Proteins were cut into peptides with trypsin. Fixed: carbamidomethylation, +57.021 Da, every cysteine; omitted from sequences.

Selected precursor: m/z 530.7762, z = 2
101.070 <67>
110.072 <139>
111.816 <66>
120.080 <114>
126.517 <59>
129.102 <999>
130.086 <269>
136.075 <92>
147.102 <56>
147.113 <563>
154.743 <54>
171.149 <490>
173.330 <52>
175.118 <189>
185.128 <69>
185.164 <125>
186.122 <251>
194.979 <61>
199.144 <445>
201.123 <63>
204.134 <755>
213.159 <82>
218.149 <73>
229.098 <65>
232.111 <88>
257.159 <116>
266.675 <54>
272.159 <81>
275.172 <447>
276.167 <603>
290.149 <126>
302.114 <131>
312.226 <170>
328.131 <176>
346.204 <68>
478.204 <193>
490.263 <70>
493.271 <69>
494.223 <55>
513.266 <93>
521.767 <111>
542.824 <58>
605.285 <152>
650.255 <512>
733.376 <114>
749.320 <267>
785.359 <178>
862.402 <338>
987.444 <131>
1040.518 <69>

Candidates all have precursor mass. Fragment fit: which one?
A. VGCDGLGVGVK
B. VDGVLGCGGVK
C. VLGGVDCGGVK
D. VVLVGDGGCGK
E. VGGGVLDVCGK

D, sequence VVLVGDGGCGK. How many b and y ions does each candidate match? 1 for A, 1 for B, 2 for C, 8 for D and 2 for E.

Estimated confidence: confident, 99%
Fragment annotation: 129.102 -> y1-H2O, 130.086 -> y1-NH3, 147.113 -> y1, 171.149 -> a2, 185.164 -> VL-CO internal, 186.122 -> y2-H2O, 199.144 -> b2, 204.134 -> y2, 213.159 -> VL internal, 312.226 -> b3, 478.204 -> y5, 521.767 -> precursor-H2O++, 650.255 -> y7, 749.320 -> y8, 862.402 -> y9